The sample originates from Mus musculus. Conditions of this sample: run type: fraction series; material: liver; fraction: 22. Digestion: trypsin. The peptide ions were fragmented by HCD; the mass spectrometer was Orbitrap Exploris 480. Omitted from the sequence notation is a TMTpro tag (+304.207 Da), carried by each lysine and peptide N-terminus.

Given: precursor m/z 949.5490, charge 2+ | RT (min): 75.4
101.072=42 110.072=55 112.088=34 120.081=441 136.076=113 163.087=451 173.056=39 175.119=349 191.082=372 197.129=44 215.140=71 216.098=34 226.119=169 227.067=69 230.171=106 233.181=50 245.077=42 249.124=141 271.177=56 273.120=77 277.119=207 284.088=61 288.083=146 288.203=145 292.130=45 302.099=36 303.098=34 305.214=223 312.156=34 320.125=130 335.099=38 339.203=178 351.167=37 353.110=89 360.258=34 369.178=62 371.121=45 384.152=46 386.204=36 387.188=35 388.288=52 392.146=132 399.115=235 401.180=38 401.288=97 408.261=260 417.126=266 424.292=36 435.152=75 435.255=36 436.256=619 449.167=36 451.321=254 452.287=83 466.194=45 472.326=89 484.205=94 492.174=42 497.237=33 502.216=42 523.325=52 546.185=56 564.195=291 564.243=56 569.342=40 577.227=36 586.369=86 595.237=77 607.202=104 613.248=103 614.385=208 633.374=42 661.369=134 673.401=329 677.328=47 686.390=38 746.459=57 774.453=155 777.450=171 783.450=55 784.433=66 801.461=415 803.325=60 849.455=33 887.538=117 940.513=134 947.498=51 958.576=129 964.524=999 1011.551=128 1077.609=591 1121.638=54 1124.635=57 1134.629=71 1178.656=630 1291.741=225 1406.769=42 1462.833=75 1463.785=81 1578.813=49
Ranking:
1. MPQLLAYYYK (confidence 99%)
Monoisotopic mass: 1897.0669 Da
Mass error: +8.7 ppm
Explained intensity: 25%
Backbone bonds with an ion: 8 of 9
Protein match: Conserved oligomeric Golgi complex subunit 7 (Cog7, Q3UM29)
Protein positions: 217-226
Species: Mus musculus
Measured neutral mass: 1897.083 Da
Stretches of unproven order: P2-Q3
Identified fragments:
436.256,b1
408.261,a1
451.321,y1
305.214,whole tag
614.385,y2
339.203,PQL internal
777.450,y3
774.453,b4
661.369,b3
940.513,y4
958.576,b6
1011.551,y5
887.538,b5
136.076,Imm-Y
452.287,PQLL internal
1462.833,y9
1124.635,y6
746.459,a4
1121.638,b7
523.325,PQLLA internal
101.072,Imm-Q
633.374,a3
686.390,PQLLAY internal